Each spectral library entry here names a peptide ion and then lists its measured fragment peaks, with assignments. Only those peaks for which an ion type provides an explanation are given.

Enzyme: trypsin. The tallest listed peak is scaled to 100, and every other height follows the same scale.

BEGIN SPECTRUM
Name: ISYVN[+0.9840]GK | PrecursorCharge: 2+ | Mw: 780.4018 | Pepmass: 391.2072
              Ion m/z    Relative intensity            annotation
              129.103                     5                y1-H2O
              136.076                     7                 Imm-Y
              173.126                    14                    a2
              186.122                     3                y2-H2O
              187.110                     2                y2-NH3
              201.124                    18                    b2
              204.132                    23                    y2
              251.102                     4           internal SY
              301.148                    10                y3-H2O
              319.157                    45                    y3
              346.172                     5                b3-H2O
              400.220                     3                y4-H2O
              418.230                    23                    y4
              581.302                    46                    y5
              650.306                     3                y6-H2O
              668.327                   100                    y6
END SPECTRUM
Certainty: confident, 99%